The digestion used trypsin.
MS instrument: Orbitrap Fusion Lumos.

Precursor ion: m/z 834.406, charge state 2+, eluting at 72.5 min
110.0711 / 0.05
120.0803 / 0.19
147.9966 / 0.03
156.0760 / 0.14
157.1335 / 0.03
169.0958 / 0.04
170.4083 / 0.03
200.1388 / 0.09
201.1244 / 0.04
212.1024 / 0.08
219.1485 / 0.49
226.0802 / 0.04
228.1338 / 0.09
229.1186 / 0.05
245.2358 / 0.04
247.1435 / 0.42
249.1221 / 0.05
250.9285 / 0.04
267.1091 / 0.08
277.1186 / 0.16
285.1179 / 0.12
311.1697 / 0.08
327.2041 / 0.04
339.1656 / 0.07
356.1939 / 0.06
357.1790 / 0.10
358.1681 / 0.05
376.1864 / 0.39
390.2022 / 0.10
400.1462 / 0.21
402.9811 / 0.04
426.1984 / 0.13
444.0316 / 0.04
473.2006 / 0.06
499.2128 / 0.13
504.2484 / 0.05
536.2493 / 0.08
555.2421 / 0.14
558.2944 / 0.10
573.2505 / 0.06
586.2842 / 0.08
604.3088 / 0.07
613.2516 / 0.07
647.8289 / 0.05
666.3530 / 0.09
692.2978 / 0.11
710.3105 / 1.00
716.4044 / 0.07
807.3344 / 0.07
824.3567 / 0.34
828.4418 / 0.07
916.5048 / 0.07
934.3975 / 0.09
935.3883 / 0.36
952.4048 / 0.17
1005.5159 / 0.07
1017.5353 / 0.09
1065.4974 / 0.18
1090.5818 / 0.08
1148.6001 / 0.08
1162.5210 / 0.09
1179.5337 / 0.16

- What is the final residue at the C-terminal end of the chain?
  Residue: histidine (H).

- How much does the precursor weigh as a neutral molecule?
  1666.797 Da; that is (m/z − 1.00728) times 2.

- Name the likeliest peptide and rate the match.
  1) VFELNIQNPNVDEH (prob. 99%)

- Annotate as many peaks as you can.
  y6 710.3105; a2 219.1485; b2 247.1435; b3 376.1864; y8-NH3 935.3883; y7 824.3567; y3 400.1462; immonium F 120.0803; y9 1065.4974; y8 952.4048; internal-FE 277.1186; y10 1179.5337; y1 156.0760; internal-PNVDE 555.2421; y4 499.2128; internal-PNVD 426.1984; y2 285.1179; y6-H2O 692.2978; internal-FEL 390.2022; internal-ELN 357.1790; y10-NH3 1162.5210; y8-H2O 934.3975; internal-LN 228.1338; internal-LN-CO 200.1388; internal-NP 212.1024; internal-PNV 311.1697; b5-NH3 586.2842; y2-H2O 267.1091; b6 716.4044; y5 613.2516; y7-NH3 807.3344; internal-ELN-H2O 339.1656; internal-NIQ 356.1939; immonium H 110.0711; internal-FE-CO 249.1221

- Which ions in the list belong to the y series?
  y1, y2, y3, y4, y5, y6, y7, y8, y9 and y10.